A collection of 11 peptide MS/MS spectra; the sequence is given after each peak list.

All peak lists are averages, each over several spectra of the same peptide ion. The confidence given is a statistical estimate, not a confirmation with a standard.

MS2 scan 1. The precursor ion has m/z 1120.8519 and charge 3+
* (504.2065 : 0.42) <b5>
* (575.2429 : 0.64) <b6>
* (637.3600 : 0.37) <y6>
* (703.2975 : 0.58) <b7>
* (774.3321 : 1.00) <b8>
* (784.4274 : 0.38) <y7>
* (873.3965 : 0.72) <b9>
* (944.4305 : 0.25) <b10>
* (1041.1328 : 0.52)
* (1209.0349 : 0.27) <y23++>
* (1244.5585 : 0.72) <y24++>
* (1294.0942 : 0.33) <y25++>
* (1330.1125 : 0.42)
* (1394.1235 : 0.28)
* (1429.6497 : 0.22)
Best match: GAIM[Oxidation]DAQAVADAC[Carbamidomethyl]SSGHIAGYGGDVWFPQPAPK
How sure: 0.90
Bonds covered: 8 of 32

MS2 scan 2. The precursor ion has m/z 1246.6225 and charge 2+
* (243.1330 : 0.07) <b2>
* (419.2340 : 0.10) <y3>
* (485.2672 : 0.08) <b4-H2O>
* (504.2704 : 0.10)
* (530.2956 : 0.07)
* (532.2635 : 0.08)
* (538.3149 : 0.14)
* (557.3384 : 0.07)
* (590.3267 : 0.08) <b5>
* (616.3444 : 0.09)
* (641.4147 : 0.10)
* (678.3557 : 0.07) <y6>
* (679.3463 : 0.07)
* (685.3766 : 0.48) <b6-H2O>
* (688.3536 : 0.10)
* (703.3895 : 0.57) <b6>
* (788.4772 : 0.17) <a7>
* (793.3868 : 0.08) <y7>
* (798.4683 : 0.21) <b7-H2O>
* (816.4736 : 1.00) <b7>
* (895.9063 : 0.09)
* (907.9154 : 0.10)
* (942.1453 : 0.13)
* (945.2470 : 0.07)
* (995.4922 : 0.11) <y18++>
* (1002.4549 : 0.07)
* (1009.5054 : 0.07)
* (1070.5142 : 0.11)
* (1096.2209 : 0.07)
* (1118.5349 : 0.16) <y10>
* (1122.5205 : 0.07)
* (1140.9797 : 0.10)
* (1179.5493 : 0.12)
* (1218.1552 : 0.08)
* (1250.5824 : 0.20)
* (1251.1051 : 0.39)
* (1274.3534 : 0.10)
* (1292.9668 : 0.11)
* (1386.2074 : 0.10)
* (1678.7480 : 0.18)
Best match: EIIFSLLPAC[Carbamidomethyl]TEPDLDTGTPFR
How sure: 0.90
Bonds covered: 9 of 21

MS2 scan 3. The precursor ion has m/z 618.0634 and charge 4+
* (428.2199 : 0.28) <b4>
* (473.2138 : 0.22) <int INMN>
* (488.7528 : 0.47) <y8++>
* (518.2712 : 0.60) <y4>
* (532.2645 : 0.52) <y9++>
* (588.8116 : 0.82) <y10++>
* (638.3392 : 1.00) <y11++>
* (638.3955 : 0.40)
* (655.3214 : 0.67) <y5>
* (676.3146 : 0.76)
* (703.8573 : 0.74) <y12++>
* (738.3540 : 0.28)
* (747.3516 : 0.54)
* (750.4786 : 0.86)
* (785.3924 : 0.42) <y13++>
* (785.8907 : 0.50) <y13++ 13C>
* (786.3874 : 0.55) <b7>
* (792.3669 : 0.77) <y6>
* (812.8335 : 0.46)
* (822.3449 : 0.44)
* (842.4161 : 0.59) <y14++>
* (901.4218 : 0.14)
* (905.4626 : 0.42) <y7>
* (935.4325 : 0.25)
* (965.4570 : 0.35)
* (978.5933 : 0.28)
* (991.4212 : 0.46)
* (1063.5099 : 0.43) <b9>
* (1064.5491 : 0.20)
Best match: GAIWINMNYMVLSALHHYAHK
How sure: 0.99
Bonds covered: 12 of 20

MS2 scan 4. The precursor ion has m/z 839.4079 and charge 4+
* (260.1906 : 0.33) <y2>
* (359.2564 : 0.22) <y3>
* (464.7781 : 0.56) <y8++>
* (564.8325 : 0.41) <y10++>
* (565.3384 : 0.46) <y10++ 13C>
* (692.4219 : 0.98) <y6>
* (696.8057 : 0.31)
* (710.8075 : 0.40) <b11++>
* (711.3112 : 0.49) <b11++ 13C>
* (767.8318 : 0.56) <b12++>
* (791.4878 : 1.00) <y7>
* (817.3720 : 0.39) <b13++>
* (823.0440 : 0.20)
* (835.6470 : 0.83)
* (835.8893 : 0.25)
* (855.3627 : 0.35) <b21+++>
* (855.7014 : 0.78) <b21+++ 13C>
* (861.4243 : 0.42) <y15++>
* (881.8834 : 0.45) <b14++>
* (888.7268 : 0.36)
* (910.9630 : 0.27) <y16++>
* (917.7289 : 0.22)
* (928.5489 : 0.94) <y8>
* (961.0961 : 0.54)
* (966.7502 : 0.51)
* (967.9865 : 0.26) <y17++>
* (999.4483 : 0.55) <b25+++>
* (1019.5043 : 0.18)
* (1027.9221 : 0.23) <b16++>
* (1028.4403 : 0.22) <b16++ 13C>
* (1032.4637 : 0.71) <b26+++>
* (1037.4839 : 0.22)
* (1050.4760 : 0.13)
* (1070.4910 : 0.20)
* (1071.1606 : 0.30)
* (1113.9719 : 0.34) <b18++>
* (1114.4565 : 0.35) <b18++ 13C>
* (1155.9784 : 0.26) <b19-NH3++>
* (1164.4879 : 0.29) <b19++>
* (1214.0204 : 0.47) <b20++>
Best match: FVIDREEC[Carbamidomethyl]FSHNVEYEGDTVHVSFVVIK
How sure: 0.90
Bonds covered: 12 of 27

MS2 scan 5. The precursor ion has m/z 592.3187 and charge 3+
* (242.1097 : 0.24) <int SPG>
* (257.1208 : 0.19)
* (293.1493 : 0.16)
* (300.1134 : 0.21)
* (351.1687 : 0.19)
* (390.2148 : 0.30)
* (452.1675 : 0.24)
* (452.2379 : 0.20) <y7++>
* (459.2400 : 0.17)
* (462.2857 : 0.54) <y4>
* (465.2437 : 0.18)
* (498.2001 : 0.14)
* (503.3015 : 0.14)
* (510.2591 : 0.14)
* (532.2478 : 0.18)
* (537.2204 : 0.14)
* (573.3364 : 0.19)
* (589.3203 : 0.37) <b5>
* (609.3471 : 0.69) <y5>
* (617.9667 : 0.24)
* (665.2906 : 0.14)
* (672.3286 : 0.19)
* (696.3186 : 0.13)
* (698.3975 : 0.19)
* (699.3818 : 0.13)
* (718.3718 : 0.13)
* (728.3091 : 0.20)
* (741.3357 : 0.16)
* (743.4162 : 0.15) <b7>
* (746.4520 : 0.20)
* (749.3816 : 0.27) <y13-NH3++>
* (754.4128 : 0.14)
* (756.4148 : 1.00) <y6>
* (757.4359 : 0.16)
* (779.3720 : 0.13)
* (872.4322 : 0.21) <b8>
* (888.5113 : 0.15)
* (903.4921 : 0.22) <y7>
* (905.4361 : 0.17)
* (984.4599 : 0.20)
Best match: FLQLSPGEFFFTTLK
How sure: 0.90
Bonds covered: 6 of 14

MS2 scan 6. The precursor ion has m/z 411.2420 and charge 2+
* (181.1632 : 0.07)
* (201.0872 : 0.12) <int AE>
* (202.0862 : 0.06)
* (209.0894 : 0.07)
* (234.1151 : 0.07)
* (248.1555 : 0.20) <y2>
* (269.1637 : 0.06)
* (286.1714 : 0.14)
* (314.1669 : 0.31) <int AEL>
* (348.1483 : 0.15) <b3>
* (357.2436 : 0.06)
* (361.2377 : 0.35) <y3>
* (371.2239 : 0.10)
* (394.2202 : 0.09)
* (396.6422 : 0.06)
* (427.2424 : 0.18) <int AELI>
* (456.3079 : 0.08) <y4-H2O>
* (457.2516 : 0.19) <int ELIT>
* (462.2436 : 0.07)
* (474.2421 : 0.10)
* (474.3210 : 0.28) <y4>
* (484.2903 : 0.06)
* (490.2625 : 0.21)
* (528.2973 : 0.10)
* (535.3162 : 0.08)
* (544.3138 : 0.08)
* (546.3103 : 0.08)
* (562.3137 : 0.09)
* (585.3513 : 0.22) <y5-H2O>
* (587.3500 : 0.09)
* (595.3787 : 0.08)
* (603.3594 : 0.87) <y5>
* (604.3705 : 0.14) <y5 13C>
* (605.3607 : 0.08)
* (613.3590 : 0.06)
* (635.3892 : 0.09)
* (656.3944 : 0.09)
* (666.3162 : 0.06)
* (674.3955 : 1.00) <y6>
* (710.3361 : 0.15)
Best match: FAELITK
How sure: 0.99
Bonds covered: 5 of 6

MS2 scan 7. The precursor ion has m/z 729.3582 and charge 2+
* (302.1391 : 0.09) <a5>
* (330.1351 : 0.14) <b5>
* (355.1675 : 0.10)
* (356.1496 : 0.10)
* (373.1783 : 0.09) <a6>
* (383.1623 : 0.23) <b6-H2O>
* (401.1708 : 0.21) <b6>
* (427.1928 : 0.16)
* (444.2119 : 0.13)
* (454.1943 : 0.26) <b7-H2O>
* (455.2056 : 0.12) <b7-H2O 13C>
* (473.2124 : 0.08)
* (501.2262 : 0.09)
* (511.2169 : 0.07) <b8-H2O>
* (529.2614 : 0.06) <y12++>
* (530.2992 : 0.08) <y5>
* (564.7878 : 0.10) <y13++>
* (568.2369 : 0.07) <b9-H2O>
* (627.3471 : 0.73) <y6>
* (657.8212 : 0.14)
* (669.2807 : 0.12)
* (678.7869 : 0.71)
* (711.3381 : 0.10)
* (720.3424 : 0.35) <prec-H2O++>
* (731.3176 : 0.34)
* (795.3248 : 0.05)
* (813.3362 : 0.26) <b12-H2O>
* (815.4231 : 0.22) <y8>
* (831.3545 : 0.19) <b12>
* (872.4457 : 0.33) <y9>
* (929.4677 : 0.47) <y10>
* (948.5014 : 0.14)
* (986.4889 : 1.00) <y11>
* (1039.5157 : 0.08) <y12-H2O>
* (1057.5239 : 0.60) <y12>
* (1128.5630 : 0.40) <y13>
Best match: GSGGAAAGGGSTPGANLR
How sure: 0.90
Bonds covered: 8 of 17

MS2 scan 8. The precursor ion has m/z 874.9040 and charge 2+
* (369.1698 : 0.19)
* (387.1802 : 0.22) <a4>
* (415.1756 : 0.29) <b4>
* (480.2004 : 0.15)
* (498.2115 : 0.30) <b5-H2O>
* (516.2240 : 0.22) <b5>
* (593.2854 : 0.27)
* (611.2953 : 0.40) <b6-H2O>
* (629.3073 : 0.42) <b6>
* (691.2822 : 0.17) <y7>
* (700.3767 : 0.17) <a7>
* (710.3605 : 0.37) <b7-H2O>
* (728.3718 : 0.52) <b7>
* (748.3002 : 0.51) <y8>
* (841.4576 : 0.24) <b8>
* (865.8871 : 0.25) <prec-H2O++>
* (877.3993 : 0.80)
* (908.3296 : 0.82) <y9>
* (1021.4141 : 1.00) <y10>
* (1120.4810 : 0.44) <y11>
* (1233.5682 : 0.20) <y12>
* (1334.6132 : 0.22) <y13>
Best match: EEGVTLVLC[Carbamidomethyl]GGADADDK
How sure: 0.90
Bonds covered: 7 of 16

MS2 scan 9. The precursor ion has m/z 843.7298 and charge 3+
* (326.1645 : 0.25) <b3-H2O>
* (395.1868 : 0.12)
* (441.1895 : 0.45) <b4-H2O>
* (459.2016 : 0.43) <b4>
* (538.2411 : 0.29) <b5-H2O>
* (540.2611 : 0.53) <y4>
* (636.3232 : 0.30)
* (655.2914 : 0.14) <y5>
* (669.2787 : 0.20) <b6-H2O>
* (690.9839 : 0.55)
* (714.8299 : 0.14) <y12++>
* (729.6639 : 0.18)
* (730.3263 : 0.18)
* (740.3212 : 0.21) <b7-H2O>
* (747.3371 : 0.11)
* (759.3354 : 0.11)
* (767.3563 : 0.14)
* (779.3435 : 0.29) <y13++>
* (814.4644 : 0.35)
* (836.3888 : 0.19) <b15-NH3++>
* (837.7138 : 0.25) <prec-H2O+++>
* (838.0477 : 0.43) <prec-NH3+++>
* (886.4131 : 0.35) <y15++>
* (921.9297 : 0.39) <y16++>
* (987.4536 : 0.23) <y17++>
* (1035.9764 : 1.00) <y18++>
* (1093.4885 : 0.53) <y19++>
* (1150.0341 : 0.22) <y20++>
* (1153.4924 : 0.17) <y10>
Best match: ETIDPMATIEFKPNTADDPHMR
How sure: 0.99
Bonds covered: 11 of 21

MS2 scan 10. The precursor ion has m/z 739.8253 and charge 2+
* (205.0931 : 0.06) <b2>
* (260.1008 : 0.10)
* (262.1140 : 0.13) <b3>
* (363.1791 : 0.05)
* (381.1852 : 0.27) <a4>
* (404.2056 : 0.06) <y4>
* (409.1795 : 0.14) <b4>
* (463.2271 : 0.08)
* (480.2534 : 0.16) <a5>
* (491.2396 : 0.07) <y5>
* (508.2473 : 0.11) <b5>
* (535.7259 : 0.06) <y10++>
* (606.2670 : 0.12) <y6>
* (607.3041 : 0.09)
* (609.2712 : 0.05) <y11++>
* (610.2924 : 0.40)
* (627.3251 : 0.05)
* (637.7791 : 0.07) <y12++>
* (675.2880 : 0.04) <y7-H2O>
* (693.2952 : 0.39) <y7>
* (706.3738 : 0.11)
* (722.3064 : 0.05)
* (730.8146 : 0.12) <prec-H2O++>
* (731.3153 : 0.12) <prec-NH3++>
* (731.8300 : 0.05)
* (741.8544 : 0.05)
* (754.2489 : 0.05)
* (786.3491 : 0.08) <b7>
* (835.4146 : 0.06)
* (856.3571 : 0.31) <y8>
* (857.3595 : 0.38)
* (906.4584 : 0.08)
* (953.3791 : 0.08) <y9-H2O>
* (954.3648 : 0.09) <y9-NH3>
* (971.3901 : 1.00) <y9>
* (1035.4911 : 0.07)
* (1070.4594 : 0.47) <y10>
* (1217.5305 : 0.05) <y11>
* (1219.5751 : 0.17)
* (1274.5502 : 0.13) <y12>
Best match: GFGFVN[Deamidated]YSDSDAAK
How sure: 0.99
Bonds covered: 9 of 13

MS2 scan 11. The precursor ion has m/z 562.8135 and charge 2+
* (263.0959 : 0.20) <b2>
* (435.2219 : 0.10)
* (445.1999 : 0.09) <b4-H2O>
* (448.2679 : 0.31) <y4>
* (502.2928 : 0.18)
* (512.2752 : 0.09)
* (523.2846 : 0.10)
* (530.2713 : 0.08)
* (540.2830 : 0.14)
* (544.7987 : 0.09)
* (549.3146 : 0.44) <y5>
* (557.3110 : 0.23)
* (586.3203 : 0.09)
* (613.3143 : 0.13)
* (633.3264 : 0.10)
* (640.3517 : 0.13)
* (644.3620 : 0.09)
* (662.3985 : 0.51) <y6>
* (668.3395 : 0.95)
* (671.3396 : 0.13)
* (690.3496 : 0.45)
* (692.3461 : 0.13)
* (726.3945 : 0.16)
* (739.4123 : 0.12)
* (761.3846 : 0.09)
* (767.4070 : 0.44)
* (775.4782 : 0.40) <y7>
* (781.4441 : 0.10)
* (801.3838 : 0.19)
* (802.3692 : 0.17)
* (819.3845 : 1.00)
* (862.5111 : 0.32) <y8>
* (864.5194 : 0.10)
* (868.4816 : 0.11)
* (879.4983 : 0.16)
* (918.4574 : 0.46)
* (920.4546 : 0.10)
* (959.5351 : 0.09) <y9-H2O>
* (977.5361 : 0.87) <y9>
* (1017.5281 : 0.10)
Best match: FN[Deamidated]SLLTTLSK
How sure: 0.99
Bonds covered: 6 of 9

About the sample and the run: Organism: Zea mays. The fragmentation method was CID.